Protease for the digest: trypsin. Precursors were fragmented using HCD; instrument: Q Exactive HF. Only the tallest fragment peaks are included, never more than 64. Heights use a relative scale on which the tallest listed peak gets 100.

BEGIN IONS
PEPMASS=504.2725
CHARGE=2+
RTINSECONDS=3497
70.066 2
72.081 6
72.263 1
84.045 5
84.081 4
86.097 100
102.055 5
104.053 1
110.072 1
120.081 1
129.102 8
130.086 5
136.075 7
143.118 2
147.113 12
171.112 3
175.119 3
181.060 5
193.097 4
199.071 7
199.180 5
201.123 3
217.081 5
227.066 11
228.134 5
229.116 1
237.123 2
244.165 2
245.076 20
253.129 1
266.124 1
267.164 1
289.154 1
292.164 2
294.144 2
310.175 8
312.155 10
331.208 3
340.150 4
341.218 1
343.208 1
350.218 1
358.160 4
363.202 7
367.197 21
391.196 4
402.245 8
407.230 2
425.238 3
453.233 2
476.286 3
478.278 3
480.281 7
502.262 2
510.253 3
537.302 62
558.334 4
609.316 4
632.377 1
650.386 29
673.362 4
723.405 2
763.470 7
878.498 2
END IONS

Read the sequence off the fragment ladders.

With a charge of 2+, the precursor at m/z 504.2725 amounts to 1006.530 Da as a neutral molecule.

Stepping through the y ions from the C-terminus, beginning from water plus a proton (19.018):
y1 147.113: +128.095 = K
y2 310.175: +163.062 = Y
y3 367.197: +57.022 = G
y4 480.281: +113.084 = L/I
y5 537.302: +57.021 = G
y6 650.386: +113.084 = L/I
y7 763.470: +113.084 = L/I
y8 878.498: +115.028 = D
MH+ exceeds the last y ion by 129.04, corresponding to E

Stepping through the b ions from the N-terminus, beginning from a proton (1.007):
b2 245.076: +244.069 = a gap, perhaps D + E, or M(+15.99) + P
b3 358.160: +113.084 = L/I

The spectrum is assigned to EDIIGLGYK, calculated mass 1006.534 Da. The mass differences alone cannot distinguish L from I.

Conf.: almost certain, 99%
Fragment matches: 84.045 = imm. E-H2O | 84.081 = imm. K-NH3 | 86.097 = imm. L/I | 102.055 = a1 | 129.102 = y1-H2O | 130.086 = y1-NH3 | 136.075 = imm. Y | 143.118 = internal IG-CO | 147.113 = y1 | 171.112 = internal IG | 201.123 = internal DI-CO | 217.081 = a2 | 227.066 = b2-H2O | 228.134 = internal GLG | 229.116 = internal DI | 245.076 = b2 | 292.164 = y2-H2O | 310.175 = y2 | 340.150 = b3-H2O | 341.218 = internal IGLG | 358.160 = b3 | 367.197 = y3 | 391.196 = internal GLGY | 453.233 = b4-H2O | 480.281 = y4 | 510.253 = b5-H2O | 537.302 = y5 | 650.386 = y6 | 763.470 = y7 | 878.498 = y8
Further peaks fit a co-eluting peptide: VIHQMIIDGVAGVR [z=3] - 175.119 = y1 | 331.208 = y3 | 350.218 = b3 | 402.245 = y4 | 478.278 = b4 | 558.334 = y6 | 609.316 = b5 | 673.362 = y7